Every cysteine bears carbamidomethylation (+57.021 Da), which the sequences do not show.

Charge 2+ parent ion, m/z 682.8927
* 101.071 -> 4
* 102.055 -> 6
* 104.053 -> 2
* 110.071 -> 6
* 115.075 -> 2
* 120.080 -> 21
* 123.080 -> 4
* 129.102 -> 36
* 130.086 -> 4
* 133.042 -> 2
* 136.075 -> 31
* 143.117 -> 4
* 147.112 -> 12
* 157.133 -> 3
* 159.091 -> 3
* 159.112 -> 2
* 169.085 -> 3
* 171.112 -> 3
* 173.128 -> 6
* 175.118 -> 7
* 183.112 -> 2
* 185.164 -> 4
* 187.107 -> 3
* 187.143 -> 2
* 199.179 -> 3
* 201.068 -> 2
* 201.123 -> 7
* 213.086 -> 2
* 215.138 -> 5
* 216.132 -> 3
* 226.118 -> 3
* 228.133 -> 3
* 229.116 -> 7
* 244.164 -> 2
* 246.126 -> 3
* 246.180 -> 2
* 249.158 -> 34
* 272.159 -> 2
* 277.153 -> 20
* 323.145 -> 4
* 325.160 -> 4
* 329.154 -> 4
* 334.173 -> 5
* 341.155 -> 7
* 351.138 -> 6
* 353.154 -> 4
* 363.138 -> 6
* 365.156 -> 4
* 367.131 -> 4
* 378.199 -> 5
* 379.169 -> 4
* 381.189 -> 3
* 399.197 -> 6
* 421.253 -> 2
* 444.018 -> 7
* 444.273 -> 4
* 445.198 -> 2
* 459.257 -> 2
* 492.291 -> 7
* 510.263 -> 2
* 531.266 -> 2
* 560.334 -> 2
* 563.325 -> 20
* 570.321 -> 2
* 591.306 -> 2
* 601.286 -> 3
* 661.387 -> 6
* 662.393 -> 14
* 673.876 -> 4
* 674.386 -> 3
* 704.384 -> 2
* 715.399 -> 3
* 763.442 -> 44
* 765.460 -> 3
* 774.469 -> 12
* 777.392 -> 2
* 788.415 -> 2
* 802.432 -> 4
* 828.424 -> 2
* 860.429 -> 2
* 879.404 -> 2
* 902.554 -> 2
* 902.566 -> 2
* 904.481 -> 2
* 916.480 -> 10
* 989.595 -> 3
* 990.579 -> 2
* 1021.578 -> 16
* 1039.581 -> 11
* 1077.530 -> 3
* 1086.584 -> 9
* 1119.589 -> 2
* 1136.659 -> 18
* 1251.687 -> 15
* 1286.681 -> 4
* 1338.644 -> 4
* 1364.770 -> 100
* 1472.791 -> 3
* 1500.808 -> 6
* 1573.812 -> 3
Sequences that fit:
1) IDFSKLTSLNVK (0.99)
Modifications: none; Precursor mass error: -0.2 ppm; Matched intensity: 37%; Bond coverage: 9 of 11; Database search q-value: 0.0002; Observed mass: 1363.771 Da; Residues the ladder does not order: S8-N10
Ion assignments: 1364.770 is precursor, 129.102 is y1-H2O, 120.080 is imm F, 1136.659 is y10, 1251.687 is y11, 774.469 is y7, 147.112 is y1, 229.116 is b2, 201.123 is a2, 661.387 is y6, 130.086 is y1-NH3, 673.876 is precursor-H2O^2, 674.386 is precursor-NH3^2, 989.595 is y9, 704.384 is b6, 246.180 is y2, 560.334 is y5, 591.306 is b5, 902.566 is y8, 788.415 is b7-NH3, 1119.589 is b10, 445.198 is b4-H2O

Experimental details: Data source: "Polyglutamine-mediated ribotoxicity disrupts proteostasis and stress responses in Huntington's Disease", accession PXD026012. The study's record names Homo sapiens and Mus musculus. Proteins were subjected to digestion with trypsin. Fragment m/z values are singly charged equivalents where a charge could be assigned, and as recorded otherwise.